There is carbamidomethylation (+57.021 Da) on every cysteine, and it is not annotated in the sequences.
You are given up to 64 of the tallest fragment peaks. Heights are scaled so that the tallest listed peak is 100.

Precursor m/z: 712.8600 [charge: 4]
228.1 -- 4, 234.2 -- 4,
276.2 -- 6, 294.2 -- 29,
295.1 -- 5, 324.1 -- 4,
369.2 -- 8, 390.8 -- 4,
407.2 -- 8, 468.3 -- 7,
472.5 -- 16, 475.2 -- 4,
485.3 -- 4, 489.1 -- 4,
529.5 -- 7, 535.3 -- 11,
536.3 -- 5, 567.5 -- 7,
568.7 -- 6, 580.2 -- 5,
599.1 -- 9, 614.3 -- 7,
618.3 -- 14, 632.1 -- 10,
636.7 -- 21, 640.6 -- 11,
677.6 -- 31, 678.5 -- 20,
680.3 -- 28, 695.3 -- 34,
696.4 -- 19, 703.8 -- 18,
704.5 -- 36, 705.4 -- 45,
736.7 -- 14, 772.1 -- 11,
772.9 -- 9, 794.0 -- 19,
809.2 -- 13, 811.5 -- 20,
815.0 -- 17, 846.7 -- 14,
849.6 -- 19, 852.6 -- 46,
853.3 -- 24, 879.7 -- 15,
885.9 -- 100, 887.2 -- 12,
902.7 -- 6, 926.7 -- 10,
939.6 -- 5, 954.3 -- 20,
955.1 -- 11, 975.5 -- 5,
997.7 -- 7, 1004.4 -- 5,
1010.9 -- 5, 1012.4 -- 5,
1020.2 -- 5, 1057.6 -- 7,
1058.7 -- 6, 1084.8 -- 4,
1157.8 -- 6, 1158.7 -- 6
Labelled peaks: y2 +SK = 234.2, y6 = 705.4, y8++ +TH = 472.5, y14++ = 794.0, y16++ +HQ = 926.7, y16+++ = 618.3, y19++ +FEW = 1157.8, y19+++ = 772.1, y20+++ +Q = 815.0, y21+++ +L = 852.6, y22+++ +V = 885.9, b3 +GHV = 294.2, b4 +L = 407.2, b5 +Q = 535.3, b7 +FE = 811.5, b8 +W = 997.7, b10++ +HQ = 632.1, b3-H2O = 276.2, b5 isotope = 536.3
Call: GHVLQFEWHQNSLLTN(+0.98)THPNFLSK (uncertain, 45%) or GHVLQFEWHQN(+0.98)SLLTNTHPNFLSK (uncertain, 40%) or GHVLQFEWHQ(+0.98)NSLLTNTHPNFLSK (outside chance, 10%)
From protein: Transcription regulatory protein SNF2 (SNF2, P22082); Species: Saccharomyces cerevisiae; Neutral mass: 2847.411 Da

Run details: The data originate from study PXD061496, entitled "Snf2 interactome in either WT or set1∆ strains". Sampled organism(s): Saccharomyces cerevisiae. The sample: material: Snf2-GFP affinity purification; extract: GFP nanobody pull-down, in-gel trypsin digest. Protein cleavage by trypsin. MS instrument: Orbitrap Fusion. Expect fragment mass errors of up to 0.5 m/z.